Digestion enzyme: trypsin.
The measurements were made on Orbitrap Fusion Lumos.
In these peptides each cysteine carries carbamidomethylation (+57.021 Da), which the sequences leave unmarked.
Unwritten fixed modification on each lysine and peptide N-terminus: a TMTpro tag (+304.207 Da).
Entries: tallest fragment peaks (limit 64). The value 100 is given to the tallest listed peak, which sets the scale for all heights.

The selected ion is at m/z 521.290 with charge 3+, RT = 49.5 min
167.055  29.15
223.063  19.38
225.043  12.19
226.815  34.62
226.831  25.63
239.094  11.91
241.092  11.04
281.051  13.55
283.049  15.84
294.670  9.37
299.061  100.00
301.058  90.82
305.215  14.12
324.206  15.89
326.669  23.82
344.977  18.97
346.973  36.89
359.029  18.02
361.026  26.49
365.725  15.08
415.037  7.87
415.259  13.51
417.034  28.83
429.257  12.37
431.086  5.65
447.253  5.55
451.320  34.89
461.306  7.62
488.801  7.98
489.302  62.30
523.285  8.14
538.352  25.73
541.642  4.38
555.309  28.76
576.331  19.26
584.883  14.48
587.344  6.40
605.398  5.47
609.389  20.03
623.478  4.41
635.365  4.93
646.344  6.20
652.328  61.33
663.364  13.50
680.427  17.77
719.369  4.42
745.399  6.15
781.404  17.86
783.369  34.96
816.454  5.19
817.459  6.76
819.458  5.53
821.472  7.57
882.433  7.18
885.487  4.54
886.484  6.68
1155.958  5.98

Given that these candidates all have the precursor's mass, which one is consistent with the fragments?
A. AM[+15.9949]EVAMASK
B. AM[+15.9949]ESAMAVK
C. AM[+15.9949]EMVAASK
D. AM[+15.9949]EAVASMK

C
Ion types: b and y; matched: 5 for A, 3 for B, 8 for C and 3 for D.

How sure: 99%
Annotated peaks:
* 451.320 = y1 +K
* 538.352 = y2 +S
* 609.389 = y3 +A
* 680.427 = y4 +A
* 523.285 = b2 +AM[+15.9949]
* 652.328 = b3 +E
* 783.369 = b4 +M
* 882.433 = b5 +V
* 447.253 = y6-NH3^2+
* 719.369 = b4-CH4SO
* 305.215 = tag ion